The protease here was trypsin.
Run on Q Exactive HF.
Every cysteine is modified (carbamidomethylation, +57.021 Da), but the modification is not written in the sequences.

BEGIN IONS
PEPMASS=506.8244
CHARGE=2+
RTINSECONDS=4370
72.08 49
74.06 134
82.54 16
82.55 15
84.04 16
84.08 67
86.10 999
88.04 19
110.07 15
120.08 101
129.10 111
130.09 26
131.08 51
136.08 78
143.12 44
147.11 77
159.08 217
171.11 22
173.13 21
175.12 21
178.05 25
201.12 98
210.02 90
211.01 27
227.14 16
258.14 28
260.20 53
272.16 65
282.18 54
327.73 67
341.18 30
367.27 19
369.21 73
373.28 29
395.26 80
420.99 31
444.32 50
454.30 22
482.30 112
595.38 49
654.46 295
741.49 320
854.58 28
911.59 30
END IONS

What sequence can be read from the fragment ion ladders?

The precursor's neutral mass is 1011.634 Da, given m/z 506.8244 and charge 2+.

The y ladder begins at 19.018 (water plus a proton) and is read from the C-terminus:
y1 147.11: +128.09 = K
y2 260.20: +113.09 = L/I
y3 373.28: +113.08 = L/I
y4 444.32: +71.04 = A
y6 654.46: +210.14 = a gap (could be L/I + P, in either order)
y7 741.49: +87.03 = S
y9 911.59: +170.10 = a gap (could be A + V, or G + L/I, in either order)
MH+ exceeds the last y ion by 101.05, corresponding to T

We read the b series from the N-terminus, starting from a proton (1.007):
b2 159.08: +158.07 = a gap (could be A + S, or G + T, in either order)
b3 272.16: +113.08 = L/I

Given the precursor mass, the b ion at 159.08 and the y ion at 911.59 break bonds that are 57.02 apart: G

Partial sequence: TGLS[210.14 Da]ALLK. Read L as L or I.

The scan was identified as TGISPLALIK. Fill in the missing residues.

210.14 = PL (calculated 210.137)
The peptide's calculated mass is 1011.633 Da.

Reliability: 99%
Peak identities: Imm-L/I 86.10, y7 741.49, y6 654.46, b2 159.08, a1 74.06, y1-H2O 129.10, int. IS 201.12, int. PLAL 395.26, y1 147.11, int. SPLA 369.21, y6²⁺ 327.73, Imm-K-NH3 84.08, b3 272.16, int. PLA 282.18, y2 260.20, a2 131.08, y4 444.32, int. GI-CO 143.12, y9 911.59, b4-H2O 341.18, y3 373.28, int. GIS 258.14, y1-NH3 130.09, int. GI 171.11, int. IS-CO 173.13